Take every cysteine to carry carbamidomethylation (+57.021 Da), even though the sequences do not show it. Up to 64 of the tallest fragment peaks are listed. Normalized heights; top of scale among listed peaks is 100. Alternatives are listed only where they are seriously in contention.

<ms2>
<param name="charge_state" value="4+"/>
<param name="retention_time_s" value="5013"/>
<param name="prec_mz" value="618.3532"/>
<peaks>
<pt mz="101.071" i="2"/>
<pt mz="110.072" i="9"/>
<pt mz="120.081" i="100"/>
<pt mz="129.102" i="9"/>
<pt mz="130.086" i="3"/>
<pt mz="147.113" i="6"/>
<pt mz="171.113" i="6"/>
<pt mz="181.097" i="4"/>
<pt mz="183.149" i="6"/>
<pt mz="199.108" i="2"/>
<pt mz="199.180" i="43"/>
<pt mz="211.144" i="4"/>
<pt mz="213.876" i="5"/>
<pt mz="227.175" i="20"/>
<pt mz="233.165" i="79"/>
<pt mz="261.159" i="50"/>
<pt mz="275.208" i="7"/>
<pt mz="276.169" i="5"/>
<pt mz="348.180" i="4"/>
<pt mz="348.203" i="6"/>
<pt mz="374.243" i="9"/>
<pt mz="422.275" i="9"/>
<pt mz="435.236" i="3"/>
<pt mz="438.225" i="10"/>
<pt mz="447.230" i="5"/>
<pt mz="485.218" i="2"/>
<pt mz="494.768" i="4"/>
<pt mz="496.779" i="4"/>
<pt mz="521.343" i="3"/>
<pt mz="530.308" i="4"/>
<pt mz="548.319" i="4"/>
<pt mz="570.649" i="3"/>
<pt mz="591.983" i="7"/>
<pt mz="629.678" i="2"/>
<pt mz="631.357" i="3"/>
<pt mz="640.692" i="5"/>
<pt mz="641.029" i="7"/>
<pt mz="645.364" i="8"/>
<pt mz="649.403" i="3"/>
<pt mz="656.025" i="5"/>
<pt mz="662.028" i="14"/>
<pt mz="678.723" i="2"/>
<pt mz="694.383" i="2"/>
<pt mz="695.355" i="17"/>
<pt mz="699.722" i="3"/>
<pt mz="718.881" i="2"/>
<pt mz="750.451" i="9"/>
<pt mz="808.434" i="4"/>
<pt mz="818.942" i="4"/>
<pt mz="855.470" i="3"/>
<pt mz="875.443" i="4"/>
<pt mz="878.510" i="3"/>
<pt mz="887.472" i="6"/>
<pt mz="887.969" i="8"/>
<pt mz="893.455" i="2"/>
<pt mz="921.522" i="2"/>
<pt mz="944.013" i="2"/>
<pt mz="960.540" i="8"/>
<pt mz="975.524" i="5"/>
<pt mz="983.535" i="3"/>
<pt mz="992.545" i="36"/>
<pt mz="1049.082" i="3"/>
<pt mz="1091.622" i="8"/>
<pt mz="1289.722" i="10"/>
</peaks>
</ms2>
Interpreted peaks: 147.11 is y1 +K | 275.21 is y2 +K | 422.28 is y3 +F | 521.34 is y4 +V | 649.40 is y5 +Q | 750.45 is y6 +T | 878.51 is y7 +Q | 992.55 is y8 +N | 496.78 is y8^2 | 1091.62 is y9 +V | 1289.72 is y11 +PT | 645.36 is y11^2 | 718.88 is y12^2 +M[Oxidation] | 818.94 is y14^2 +SL | 887.47 is y15^2 +H | 591.98 is y15^3 | 944.01 is y16^2 +L | 629.68 is y16^3 | 662.03 is y17^3 +P | 1049.08 is y18^2 +I | 699.72 is y18^3 | 261.16 is b2 +FL | 374.24 is b3 +I | 975.52 is b17^2 | 129.10 is y1-H2O | 130.09 is y1-NH3 | 855.47 is y15-CH4SO^2 | 983.54 is y17-H2O^2 | 233.17 is a2 | 171.11 is int. PT-CO | 181.10 is int. PT-H2O | 183.15 is int. IP-CO | 199.11 is int. PT | 199.18 is int. LI-CO | 211.14 is int. IP | 227.18 is int. LI | 276.17 is int. FK | 348.20 is int. PLH | 435.24 is int. PLHS | 485.22 is int. HSLM[Oxidation] | 548.32 is int. PLHSL | 695.36 is int. PLHSLM[Oxidation] | 101.07 is imm(Q) | 110.07 is imm(H) | 120.08 is imm(F) | 887.97 is y15^2 isotope
Sequence: FLIIPLHSLM[Oxidation]PTVNQTQVFKK 0.99
Modified residues: oxidation on M10 | Calculated monoisotopic mass: 2469.3818 Da | Cleavages seen: 17 of 20 | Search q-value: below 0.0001 | Taxon: Mus musculus | Neutral mass: 2469.384 Da | Stretches of unproven order: F1-L2, S8-L9, P11-T12

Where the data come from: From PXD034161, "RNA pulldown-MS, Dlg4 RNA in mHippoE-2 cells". Taxonomy: Mus musculus. Sample conditions: strain: mHippoE-2; material: hippocampal cell line lysate; extract: RNA pulldown, streptavidin-agarose, biotin elution. The digesting enzyme was trypsin. Run on Q Exactive HF.